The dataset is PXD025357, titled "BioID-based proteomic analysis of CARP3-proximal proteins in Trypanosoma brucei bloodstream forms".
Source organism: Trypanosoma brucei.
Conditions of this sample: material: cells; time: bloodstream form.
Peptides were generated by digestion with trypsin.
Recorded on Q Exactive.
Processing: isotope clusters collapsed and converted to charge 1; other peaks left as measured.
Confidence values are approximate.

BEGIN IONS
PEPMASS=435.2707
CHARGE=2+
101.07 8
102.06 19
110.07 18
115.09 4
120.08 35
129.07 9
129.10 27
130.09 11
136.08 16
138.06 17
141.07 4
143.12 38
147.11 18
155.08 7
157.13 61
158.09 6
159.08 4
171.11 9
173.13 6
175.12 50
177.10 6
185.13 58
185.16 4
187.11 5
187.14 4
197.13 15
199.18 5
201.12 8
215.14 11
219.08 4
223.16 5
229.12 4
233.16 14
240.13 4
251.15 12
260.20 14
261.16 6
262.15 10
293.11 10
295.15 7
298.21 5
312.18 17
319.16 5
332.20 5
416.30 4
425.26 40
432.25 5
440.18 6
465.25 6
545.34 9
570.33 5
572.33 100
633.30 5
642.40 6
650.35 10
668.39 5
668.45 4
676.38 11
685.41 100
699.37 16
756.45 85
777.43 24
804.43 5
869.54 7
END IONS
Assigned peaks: [(175.12, "y1"), (312.18, "y2"), (425.26, "y3"), (572.33, "y4"), (685.41, "y5"), (756.45, "y6"), (185.13, "b2"), (298.21, "b3"), (158.09, "y1-NH3"), (295.15, "y2-NH3"), (668.39, "y5-NH3"), (157.13, "a2"), (223.16, "int. LH-CO"), (233.16, "int. LF-CO"), (251.15, "int. LH"), (261.16, "int. LF"), (110.07, "H immonium"), (120.08, "F immonium")]
Top hit: IALFLHR
How sure: 99%
Alternative assignments: none found
PTMs: none | Elemental formula: C42H68N12O8 | Calculated monoisotopic mass: 868.5283 Da | Backbone bonds with an ion: 6 of 6 | Protein match: Clathrin heavy chain (Tb10.70.0830, Q38B01) | Residues: 1526-1532 | Species: Trypanosoma brucei | Neutral mass: 868.527 Da